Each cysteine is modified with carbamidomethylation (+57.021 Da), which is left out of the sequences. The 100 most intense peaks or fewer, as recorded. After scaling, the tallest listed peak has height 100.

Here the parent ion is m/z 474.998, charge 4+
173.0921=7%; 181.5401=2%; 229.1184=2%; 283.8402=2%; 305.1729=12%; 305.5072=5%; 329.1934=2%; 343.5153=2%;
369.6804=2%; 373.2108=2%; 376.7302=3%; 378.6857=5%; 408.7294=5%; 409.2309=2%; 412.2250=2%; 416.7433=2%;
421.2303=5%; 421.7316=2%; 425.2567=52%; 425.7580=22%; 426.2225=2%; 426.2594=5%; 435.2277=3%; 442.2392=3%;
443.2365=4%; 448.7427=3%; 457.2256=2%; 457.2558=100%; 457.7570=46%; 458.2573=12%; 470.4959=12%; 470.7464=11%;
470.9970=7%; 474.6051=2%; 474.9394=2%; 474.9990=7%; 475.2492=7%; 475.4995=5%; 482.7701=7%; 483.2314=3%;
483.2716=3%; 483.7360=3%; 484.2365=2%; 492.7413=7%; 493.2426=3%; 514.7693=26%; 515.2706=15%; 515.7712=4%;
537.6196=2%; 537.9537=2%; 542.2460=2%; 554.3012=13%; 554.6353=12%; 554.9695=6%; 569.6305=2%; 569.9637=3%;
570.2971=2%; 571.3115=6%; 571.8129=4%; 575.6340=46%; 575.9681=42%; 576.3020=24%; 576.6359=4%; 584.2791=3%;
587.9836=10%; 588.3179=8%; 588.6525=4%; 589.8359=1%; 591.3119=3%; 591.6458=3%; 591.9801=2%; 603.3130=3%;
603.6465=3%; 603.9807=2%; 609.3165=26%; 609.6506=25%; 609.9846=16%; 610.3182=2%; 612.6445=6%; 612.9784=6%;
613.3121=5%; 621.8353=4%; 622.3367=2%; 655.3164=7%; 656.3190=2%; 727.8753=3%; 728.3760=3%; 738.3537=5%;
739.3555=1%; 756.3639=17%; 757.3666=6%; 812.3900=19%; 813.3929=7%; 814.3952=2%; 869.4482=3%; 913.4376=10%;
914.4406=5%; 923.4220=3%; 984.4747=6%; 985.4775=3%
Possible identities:
  ATNRPDTLDPALM[Oxidation]RPGR (secure, 98%)
Mods: oxidation on M13
Calculated mass: 1895.9636 Da
Bond coverage: 11 of 16
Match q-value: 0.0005
Protein match: 26S proteasome regulatory subunit 7 (PSMC2, P35998)
Protein's organism: Homo sapiens
Specificity: one end was not made by the enzyme
Assignments: 329.1934 y3, 373.2108 y6²⁺, 408.7294 y7²⁺, 457.2558 y8²⁺, 305.1729 y8³⁺, 514.7693 y9²⁺, 343.5153 y9³⁺, 571.3115 y10²⁺, 621.8353 y11²⁺, 727.8753 y13²⁺, 537.6196 y14³⁺, 575.6340 y15³⁺, 609.3165 y16³⁺, 173.0921 b2, 443.2365 b4, 655.3164 b6, 756.3639 b7, 378.6857 b7²⁺, 869.4482 b8, 435.2277 b8²⁺, 984.4747 b9, 492.7413 b9²⁺, 376.7302 y7-CH4SO²⁺, 425.2567 y8-CH4SO²⁺, 448.7427 y8-NH3²⁺, 482.7701 y9-CH4SO²⁺, 589.8359 y11-CH4SO²⁺, 738.3537 b7-H2O, 369.6804 b7-H2O²⁺, 426.2225 b8-H2O²⁺, 483.7360 b9-H2O²⁺, 470.4959 precursor-H2O⁴⁺, 470.7464 precursor-NH3⁴⁺, 474.9990 precursor⁴⁺, 229.1184 int(LD), 483.2314 int(NRPD), 542.2460 int(PDTLD), 305.5072 y8³⁺ iso1, 409.2309 y7²⁺ iso1, 425.7580 y8-CH4SO²⁺ iso1, 426.2594 y8-CH4SO²⁺ iso2, 457.7570 y8²⁺ iso1, 458.2573 y8²⁺ iso2, 470.9970 precursor-NH3⁴⁺ iso1, 475.2492 precursor⁴⁺ iso1, 475.4995 precursor⁴⁺ iso2, 483.2716 y9-CH4SO²⁺ iso1, 484.2365 b9-H2O²⁺ iso1, 493.2426 b9²⁺ iso1, 515.2706 y9²⁺ iso1, 515.7712 y9²⁺ iso2, 537.9537 y14³⁺ iso1, 571.8129 y10²⁺ iso1, 575.9681 y15³⁺ iso1, 576.3020 y15³⁺ iso2, 576.6359 y15³⁺ iso3, 609.6506 y16³⁺ iso1, 609.9846 y16³⁺ iso2, 610.3182 y16³⁺ iso3, 622.3367 y11²⁺ iso1, 656.3190 b6 iso1, 728.3760 y13²⁺ iso1, 739.3555 b7-H2O iso1, 757.3666 b7 iso1, 985.4775 b9 iso1

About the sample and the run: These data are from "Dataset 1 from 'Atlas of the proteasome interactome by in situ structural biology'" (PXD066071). The origin of the sample is Homo sapiens. Experimental condition: treatment: in situ SDA crosslinking with UV; fraction: SEC fraction 9. Peptides were generated by digestion with trypsin. Note that the instrument was Orbitrap Eclipse.